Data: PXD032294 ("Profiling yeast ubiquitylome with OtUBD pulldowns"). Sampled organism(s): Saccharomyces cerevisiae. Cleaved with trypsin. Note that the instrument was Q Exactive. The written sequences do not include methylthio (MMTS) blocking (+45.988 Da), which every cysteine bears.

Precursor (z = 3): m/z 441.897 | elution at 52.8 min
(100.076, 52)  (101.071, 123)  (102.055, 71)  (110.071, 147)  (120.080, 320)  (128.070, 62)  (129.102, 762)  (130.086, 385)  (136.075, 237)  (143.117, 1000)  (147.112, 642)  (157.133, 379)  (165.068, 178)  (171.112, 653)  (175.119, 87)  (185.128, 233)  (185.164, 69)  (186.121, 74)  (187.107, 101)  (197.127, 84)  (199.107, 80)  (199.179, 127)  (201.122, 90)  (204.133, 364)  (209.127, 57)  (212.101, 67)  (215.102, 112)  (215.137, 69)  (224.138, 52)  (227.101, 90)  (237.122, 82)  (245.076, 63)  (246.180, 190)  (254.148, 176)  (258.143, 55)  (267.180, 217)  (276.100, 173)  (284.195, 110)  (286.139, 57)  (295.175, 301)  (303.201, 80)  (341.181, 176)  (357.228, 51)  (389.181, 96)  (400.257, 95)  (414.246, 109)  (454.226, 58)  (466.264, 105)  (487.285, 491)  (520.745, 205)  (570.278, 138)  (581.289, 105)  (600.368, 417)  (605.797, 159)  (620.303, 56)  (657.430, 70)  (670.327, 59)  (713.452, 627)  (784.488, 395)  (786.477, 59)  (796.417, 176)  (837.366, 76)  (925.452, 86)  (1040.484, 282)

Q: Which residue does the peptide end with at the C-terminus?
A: That is lysine (K).

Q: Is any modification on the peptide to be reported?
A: No.

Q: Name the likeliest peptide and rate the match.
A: IAVDESKDYVGK
Assignment confidence: high

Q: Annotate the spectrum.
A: 147.112: y_1; 204.133: y_2; 303.201: y_3; 466.264: y_4; 581.289: y_5; 796.417: y_7; 925.452: y_8; 1040.484: y_9; 520.745: y_9++; 570.278: y_10++; 605.797: y_11++; 185.128: b_2; 284.195: b_3; 129.102: y_1-H2O; 130.086: y_1-NH3; 186.121: y_2-H2O; 187.107: y_2-NH3; 454.226: y_8-H2O++; 157.133: a_2; 286.139: int(AVD); 102.055: Imm-E; 136.075: Imm-Y

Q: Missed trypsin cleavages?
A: The chain stayed uncut after K7, which makes 1.